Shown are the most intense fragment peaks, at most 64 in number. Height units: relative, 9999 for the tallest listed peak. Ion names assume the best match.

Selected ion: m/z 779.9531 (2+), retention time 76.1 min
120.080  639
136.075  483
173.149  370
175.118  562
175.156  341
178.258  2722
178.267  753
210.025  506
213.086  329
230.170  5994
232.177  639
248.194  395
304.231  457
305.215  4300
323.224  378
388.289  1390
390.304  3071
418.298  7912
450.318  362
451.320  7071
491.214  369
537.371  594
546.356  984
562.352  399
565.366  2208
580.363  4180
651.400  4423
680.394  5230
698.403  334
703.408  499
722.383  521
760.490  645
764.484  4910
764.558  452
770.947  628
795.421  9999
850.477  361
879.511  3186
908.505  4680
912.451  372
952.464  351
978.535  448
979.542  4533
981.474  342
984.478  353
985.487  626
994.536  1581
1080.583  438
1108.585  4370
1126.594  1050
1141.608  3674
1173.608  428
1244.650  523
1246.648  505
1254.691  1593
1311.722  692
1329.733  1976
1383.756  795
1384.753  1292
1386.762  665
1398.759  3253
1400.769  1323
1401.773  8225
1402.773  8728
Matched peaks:
795.42,b4
418.30,b1
451.32,y1
680.39,b3
764.48,y4
908.51,b5
979.54,b6
651.40,y3
1108.59,b7
305.22,cleaved tag
580.36,y2
1141.61,y7
879.51,y5
390.30,a1
565.37,b2
994.54,y6
120.08,imm(F)
770.95,prec-H2O++
537.37,a2
1080.58,a7
562.35,y2-H2O
491.21,FDDL internal
Peptide: [+304.2071]-LFDDLAEK[+304.2071]
P(correct): 0.99
Modified residues: a TMTpro tag on the N-terminus and a TMTpro tag on K8
Molecular formula: C59[13C]14H117N11[15N]4O21
Monoisotopic mass: 1557.8900 Da
Error: +1.1 ppm
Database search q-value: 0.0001
Protein: Proteasome activator complex subunit 4 (Psme4, Q5SSW2)
Species: Mus musculus

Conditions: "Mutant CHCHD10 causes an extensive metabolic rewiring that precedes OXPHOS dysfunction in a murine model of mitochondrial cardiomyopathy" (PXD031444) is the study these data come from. This one is from Mus musculus. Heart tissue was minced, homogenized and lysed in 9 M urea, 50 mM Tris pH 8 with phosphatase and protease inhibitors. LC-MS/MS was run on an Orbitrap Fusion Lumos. Sample details: material: heart. Digestion was done with trypsin. Spectra were recorded on Orbitrap Fusion Lumos using HCD fragmentation.